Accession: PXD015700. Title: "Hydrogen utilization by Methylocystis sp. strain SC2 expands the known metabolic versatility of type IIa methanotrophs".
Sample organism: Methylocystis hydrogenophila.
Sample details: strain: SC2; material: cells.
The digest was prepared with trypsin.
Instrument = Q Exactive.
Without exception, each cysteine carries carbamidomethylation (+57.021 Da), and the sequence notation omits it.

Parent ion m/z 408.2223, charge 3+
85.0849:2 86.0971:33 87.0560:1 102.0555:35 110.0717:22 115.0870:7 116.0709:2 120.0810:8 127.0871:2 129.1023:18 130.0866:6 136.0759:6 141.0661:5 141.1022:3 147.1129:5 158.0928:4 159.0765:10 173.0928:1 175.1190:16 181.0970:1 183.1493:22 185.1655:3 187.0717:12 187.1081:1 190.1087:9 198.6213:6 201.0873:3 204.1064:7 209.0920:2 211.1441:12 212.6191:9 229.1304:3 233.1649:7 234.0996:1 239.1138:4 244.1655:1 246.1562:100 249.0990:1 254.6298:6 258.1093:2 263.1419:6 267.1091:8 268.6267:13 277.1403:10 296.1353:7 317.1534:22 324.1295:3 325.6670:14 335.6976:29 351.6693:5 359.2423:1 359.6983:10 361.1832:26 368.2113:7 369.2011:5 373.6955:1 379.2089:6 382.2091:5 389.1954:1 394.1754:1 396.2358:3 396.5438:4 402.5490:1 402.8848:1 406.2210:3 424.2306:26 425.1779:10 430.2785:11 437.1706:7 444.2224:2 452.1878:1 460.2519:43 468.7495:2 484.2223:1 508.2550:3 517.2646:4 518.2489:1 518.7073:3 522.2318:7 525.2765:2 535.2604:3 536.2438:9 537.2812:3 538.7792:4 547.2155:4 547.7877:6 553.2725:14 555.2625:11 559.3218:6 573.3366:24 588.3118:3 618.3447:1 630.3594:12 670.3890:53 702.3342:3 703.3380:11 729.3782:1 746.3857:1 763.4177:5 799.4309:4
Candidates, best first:
1. KGTHEPLVDAR, probability 99%
PTMs: none; Elemental formula: C52H87N17O17; Monoisotopic mass: 1221.6466 Da; Matched intensity: 72%; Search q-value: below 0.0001; Protein match: Isoleucine--tRNA ligase (ileS, A0A3G8M7B3); Protein positions: 581-591; Observed mass: 1221.645 Da; Order not shown by the fragments: G2-T3
Peaks accounted for: 175.1190 (y_1) | 246.1562 (y_2) | 361.1832 (y_3) | 181.0970 (y_3^2) | 460.2519 (y_4) | 573.3366 (y_5) | 670.3890 (y_6) | 335.6976 (y_6^2) | 799.4309 (y_7) | 468.7495 (y_8^2) | 547.7877 (y_10^2) | 424.2306 (b_4) | 212.6191 (b_4^2) | 553.2725 (b_5) | 277.1403 (b_5^2) | 325.6670 (b_6^2) | 763.4177 (b_7) | 382.2091 (b_7^2) | 158.0928 (y_1-17) | 229.1304 (y_2-17) | 538.7792 (y_10-18^2) | 406.2210 (b_4-18) | 204.1064 (b_4-17^2) | 535.2604 (b_5-18) | 536.2438 (b_5-17) | 268.6267 (b_5-17^2) | 317.1534 (b_6-17^2) | 746.3857 (b_7-17) | 373.6955 (b_7-17^2) | 396.2358 (a_4) | 525.2765 (a_5) | 402.5490 (prec-17^3) | 141.0661 (GT-18 internal) | 159.0765 (GT internal) | 183.1493 (PL-28 internal) | 187.0717 (DA internal) | 211.1441 (PL internal) | 239.1138 (TH internal) | 249.0990 (HE-18 internal) | 267.1091 (HE internal) | 296.1353 (GTH internal) | 425.1779 (GTHE internal) | 86.0971 (immonium L/I) | 102.0555 (immonium E) | 110.0717 (immonium H) | 402.8848 (prec-17^3 isotope)